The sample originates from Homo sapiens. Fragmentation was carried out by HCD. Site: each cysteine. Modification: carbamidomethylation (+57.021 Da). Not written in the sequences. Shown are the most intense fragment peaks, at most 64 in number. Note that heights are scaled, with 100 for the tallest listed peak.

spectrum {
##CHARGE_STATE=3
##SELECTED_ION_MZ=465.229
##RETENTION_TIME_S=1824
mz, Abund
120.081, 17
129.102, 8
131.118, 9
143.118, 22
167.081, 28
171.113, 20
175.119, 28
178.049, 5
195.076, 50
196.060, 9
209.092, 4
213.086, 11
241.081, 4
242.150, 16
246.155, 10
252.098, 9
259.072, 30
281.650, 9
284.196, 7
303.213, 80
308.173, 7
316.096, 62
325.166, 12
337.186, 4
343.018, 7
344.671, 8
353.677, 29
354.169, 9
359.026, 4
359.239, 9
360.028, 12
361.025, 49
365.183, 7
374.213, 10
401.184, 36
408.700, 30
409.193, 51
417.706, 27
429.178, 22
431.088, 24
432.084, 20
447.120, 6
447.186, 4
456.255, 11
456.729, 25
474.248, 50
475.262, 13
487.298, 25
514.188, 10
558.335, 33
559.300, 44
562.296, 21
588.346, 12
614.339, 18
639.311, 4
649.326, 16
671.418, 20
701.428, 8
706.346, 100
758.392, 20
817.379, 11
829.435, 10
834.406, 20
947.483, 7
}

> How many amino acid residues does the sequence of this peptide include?
13 amino acid residues.

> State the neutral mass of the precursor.
The calculation (m/z − 1.00728) × 3 returns 1392.665 Da.

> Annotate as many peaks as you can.
* 175.119 = y1
* 303.213 = y2
* 475.262 = y4
* 562.296 = y5
* 281.650 = y5++
* 649.326 = y6
* 325.166 = y6++
* 706.346 = y7
* 353.677 = y7++
* 834.406 = y8
* 417.706 = y8++
* 947.483 = y9
* 474.248 = y9++
* 559.300 = y11++
* 447.186 = b4
* 344.671 = y7-H2O++
* 817.379 = y8-NH3
* 408.700 = y8-H2O++
* 409.193 = y8-NH3++
* 213.086 = b2-CH4SO
* 259.072 = b2-H2O
* 316.096 = b3-H2O
* 429.178 = b4-H2O
* 143.118 = int GL-CO
* 171.113 = int GL
* 242.150 = int LQ
* 284.196 = int GLL

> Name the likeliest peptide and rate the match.
- EM(+15.99)GLLQGSSGDKR (0.99)

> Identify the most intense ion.
m/z 706.346, ion y7, the last 7 residues (GSSGDKR), charge 1+.

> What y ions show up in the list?
y1, y2, y4, y5, y6, y7, y8, y9 and y11.

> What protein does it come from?
Cell surface glycoprotein MUC18 (MCAM, P43121), residues 620 to 632.

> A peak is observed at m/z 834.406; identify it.
The ion y8 gives the peak at m/z 834.406; it corresponds to the last 8 residues (QGSSGDKR), charge 1+.